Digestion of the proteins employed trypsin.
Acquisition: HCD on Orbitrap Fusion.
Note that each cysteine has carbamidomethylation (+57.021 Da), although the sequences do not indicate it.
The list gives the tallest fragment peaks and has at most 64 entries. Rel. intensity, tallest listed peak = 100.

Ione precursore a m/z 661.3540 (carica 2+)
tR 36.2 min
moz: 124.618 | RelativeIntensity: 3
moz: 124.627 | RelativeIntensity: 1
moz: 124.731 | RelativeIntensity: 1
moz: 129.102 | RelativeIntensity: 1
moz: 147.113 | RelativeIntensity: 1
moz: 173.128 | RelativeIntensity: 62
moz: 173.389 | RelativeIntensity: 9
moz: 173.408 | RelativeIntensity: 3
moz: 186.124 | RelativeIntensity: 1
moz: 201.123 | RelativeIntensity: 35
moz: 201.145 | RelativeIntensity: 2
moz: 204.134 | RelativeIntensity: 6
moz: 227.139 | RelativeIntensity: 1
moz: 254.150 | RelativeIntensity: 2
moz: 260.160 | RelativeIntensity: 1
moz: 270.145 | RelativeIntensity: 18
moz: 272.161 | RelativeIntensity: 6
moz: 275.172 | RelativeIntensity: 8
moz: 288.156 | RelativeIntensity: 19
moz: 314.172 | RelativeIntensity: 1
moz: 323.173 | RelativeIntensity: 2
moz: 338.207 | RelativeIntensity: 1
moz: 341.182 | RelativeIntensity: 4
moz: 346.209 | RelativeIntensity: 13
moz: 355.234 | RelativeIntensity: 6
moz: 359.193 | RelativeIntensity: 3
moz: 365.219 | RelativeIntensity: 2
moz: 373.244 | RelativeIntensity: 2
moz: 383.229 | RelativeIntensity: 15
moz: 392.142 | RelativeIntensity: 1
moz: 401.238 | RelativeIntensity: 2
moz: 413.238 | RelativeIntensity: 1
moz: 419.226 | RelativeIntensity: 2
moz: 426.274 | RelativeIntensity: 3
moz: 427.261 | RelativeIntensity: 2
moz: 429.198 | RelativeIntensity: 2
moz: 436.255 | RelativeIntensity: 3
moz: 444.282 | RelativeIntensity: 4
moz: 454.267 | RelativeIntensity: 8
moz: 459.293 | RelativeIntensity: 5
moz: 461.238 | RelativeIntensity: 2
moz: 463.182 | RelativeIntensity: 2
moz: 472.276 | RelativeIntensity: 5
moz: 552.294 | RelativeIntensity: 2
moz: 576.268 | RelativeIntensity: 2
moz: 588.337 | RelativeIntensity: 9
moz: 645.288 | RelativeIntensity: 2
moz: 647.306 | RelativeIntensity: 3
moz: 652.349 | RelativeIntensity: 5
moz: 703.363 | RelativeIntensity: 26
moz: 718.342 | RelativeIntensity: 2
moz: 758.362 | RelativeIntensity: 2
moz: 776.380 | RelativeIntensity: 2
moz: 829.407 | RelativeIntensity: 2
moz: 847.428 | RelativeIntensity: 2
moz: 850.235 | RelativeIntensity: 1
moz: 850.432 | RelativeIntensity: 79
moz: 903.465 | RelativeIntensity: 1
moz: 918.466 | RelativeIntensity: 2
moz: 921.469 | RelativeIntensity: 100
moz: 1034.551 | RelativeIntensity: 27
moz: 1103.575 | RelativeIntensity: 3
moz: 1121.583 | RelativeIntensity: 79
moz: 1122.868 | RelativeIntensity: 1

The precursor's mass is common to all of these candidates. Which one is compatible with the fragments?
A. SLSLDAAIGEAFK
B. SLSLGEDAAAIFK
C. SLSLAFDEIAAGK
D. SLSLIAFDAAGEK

Result: C, SLSLAFDEIAAGK. In terms of matched b and y ions, the counts are 9 for A, 8 for B, 16 for C and 8 for D.

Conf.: 0.99
Marked peaks: 147.113: y_1+, 204.134: y_2+, 275.172: y_3+, 346.209: y_4+, 459.293: y_5+, 588.337: y_6+, 703.363: y_7+, 850.432: y_8+, 921.469: y_9+, 461.238: y_9++, 1034.551: y_10+, 1121.583: y_11+, 201.123: b_2+, 288.156: b_3+, 401.238: b_4+, 472.276: b_5+, 129.102: y_1-H2O+, 186.124: y_2-H2O+, 903.465: y_9-H2O+, 1103.575: y_11-H2O+, 552.294: y_11-H2O++, 270.145: b_3-H2O+, 383.229: b_4-H2O+, 454.267: b_5-H2O+, 173.128: a_2+, 260.160: a_3+, 373.244: a_4+, 444.282: a_5+, 652.349: prec-H2O++, 254.150: int SLA-H2O, 272.161: int SLA, 314.172: int EIA, 419.226: int SLAF, 429.198: int DEIA, 463.182: int AFDE